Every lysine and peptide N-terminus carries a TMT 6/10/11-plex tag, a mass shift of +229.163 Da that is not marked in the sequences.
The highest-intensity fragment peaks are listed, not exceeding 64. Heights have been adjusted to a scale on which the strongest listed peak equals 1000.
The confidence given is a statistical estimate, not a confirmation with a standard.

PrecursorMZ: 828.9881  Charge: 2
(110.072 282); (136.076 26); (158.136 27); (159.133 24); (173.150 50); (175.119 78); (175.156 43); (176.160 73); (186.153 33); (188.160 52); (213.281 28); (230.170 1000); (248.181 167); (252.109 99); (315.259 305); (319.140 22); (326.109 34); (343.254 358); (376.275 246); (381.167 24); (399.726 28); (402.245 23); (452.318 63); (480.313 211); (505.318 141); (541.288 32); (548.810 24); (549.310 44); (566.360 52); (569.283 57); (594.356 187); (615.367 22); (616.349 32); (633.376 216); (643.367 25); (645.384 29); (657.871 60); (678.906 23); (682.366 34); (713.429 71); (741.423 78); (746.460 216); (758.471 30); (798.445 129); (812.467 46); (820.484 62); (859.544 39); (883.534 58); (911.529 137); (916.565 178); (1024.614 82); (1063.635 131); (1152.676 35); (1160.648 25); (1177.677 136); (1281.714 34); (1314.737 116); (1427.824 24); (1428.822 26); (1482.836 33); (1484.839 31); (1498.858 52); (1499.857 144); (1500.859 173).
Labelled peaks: 376.275 [y1 +K], 505.318 [y2 +E], 633.376 [y3 +Q], 746.460 [y4 +I], 859.544 [y5 +I], 916.565 [y6 +G], 1063.635 [y7 +F], 1177.677 [y8 +N], 1314.737 [y9 +H], 657.871 [y9(2+)], 343.254 [b1 +I], 480.313 [b2 +H], 594.356 [b3 +N], 741.423 [b4 +F], 798.445 [b5 +G], 399.726 [b5(2+)], 911.529 [b6 +I], 1024.614 [b7 +I], 1152.676 [b8 +Q], 1281.714 [b9 +E], 615.367 [y3-H2O], 616.349 [y3-NH3], 1160.648 [y8-NH3], 315.259 [a1], 452.318 [a2], 566.360 [a3], 713.429 [a4], 883.534 [a6], 820.484 [precursor-NH3(2+)], 252.109 [HN internal], 319.140 [NFG internal], 110.072 [immonium H], 230.170 [whole tag]
Suggested sequence: IHNFGIIQEK (high, 99%)
Modified residues: only the fixed ones | Calculated mass: 1655.9765 Da | Error: -8.9 ppm | Intensity explained: 76% | Bonds covered: 9 of 9 | From protein: Very long-chain specific acyl-CoA dehydrogenase, mitochondrial (ACADVL, A0A3Q2H2J1) | Species: Equus caballus

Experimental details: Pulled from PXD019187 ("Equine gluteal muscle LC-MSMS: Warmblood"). Taxonomy: Equus caballus. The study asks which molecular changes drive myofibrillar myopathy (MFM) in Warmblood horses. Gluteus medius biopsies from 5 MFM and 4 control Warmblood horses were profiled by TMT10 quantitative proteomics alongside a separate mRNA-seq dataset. Protease used: trypsin. For these measurements the instrument was Q Exactive HF.